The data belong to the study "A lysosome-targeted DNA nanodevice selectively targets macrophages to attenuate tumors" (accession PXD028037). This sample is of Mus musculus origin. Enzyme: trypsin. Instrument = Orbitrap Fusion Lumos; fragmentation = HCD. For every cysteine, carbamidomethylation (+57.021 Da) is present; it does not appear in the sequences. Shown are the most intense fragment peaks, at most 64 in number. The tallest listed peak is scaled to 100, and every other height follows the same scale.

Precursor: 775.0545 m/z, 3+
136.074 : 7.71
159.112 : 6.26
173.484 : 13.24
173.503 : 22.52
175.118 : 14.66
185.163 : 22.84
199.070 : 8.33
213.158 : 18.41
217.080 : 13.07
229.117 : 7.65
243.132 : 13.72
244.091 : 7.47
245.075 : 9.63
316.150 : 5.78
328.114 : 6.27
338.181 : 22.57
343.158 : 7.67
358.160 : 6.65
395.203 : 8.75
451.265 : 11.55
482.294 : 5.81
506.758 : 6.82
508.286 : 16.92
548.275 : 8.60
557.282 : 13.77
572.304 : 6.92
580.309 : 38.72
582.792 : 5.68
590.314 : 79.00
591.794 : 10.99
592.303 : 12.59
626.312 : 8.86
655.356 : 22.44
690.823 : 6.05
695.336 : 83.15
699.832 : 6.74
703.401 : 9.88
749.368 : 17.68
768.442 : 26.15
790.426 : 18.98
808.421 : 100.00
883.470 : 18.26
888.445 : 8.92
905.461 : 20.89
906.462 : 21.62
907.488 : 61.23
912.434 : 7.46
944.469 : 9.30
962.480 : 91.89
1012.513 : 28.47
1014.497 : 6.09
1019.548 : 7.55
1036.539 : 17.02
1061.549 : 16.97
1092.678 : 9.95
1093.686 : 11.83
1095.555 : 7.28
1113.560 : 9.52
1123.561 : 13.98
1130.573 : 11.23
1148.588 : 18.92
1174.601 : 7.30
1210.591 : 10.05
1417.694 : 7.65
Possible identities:
#1 SVAHLFIDETSSEVLDELYR [99%]
PTMs: none
Theoretical neutral mass: 2322.1380 Da
Precursor error: +1.6 ppm
Bond coverage: 16 of 19
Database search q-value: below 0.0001
Taxon: Mus musculus
Order taken from the database: S1-H4
Identified fragments:
  136.07 imm. Y
  159.11 a2
  175.12 y1
  185.16 int. VL-CO
  199.07 int. SE-H2O
  213.16 int. VL
  217.08 int. SE
  229.12 int. ID
  243.13 int. EL
  245.08 int. DE
  316.15 int. SEV
  338.18 y2
  358.16 int. IDE
  395.20 b4
  451.27 y3
  506.76 b9^2+
  508.29 b5
  548.28 b10-H2O^2+
  557.28 b10^2+
  580.31 y4
  591.79 b11-H2O^2+
  655.36 b6
  695.34 y5
  699.83 b13-H2O^2+
  749.37 b14-H2O^2+
  768.44 b7
  808.42 y6
  883.47 b8
  907.49 y7
  1012.51 b9
  1036.54 y8
  1095.56 b10-H2O
  1113.56 b10
  1123.56 y9
  1210.59 y10